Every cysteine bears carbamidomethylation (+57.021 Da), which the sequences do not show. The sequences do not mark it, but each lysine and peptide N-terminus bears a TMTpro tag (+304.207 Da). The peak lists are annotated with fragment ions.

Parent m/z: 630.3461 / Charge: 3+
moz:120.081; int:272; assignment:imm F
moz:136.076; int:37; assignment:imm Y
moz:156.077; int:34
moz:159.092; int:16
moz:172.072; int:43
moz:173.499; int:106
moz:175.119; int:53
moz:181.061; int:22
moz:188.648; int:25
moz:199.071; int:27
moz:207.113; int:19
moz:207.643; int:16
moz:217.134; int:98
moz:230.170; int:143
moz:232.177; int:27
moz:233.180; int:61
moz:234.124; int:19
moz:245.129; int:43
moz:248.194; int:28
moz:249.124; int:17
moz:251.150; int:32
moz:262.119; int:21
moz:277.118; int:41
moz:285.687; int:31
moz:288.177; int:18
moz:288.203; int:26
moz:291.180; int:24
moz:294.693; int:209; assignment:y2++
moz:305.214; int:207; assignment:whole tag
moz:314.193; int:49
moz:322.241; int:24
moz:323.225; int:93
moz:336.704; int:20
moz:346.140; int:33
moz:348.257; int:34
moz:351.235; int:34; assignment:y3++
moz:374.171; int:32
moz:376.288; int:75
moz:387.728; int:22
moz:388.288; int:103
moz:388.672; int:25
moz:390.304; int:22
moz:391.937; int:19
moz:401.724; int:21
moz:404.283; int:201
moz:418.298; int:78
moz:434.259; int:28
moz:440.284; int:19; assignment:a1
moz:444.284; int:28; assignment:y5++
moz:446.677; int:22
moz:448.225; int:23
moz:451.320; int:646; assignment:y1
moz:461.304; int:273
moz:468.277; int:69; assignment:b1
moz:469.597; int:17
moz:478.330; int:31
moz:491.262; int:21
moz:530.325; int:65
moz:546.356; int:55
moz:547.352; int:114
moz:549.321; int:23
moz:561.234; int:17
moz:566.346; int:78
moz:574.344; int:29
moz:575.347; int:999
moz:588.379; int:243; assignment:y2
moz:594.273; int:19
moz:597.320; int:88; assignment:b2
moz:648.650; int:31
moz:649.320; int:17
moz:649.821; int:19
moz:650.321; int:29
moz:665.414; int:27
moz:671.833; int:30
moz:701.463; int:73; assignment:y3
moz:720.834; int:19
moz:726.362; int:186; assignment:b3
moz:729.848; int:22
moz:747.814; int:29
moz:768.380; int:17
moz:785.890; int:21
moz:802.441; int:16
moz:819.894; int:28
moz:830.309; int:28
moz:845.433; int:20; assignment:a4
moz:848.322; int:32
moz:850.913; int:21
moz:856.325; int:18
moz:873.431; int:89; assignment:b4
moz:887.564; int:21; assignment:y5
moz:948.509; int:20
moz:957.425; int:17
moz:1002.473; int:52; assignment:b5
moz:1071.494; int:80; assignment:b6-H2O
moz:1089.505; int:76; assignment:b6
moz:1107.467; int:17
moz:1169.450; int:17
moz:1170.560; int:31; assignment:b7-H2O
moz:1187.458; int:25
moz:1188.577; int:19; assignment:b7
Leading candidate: YEEFESVLHK - 0.99
Theoretical neutral mass: 1888.0228 Da | Error: -3.3 ppm | Explained intensity: 38% | Bond coverage: 9 of 9 | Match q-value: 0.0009 | Precursor neutral mass: 1888.016 Da | Residues the ladder does not order: none

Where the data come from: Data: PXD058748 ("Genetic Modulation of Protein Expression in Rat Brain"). The material is from Rattus norvegicus. Enzymatic digestion was performed using trypsin. MS instrument: Orbitrap Fusion | fragmentation: HCD.